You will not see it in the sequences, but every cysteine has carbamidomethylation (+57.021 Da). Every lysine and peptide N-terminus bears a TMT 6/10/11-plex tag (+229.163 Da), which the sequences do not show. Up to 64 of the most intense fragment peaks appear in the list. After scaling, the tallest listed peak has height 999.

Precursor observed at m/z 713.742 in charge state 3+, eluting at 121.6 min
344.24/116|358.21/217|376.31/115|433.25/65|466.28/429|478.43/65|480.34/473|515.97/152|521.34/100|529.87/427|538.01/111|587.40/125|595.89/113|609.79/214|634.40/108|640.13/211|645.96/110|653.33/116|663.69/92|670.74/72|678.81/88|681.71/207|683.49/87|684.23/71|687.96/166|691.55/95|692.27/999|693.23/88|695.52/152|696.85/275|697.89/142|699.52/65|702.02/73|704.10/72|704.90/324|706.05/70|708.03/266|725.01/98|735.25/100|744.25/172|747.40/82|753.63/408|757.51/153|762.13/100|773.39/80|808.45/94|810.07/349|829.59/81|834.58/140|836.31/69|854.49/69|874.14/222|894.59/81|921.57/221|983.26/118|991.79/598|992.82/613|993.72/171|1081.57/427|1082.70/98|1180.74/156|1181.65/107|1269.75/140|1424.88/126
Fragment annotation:
521.34  y4
634.40  y5
747.40  y6
834.58  y7
921.57  y8
1081.57  y9
1180.74  y10
1424.88  y12
587.40  b1
358.21  b2++
480.34  b4++
529.87  b5++
653.33  b7++
696.85  b8++
753.63  b9++
810.07  b10++
874.14  b11++
983.26  b13++
376.31  y3-NH3
704.10  y12-H2O++
687.96  b8-H2O++
708.03  p-H2O+++
1082.70  y9 13C
1181.65  y10 13C
Best match: KQPFVCSSLLQFAR
Estimated confidence: very strong
From protein: ATP-dependent RNA helicase SUPV3L1, mitochondrial (SUPV3L1, Q8IYB8)
Position in protein: 582-595
Taxon: Homo sapiens
Residues the ladder does not order: P3-F4, F12-A13

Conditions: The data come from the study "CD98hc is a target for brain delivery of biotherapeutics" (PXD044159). Species of origin: Homo sapiens. For digestion, trypsin was used. Spectra from Orbitrap Fusion, fragmentation method CID. Fragments were measured at unit resolution, so match them within 0.5 m/z.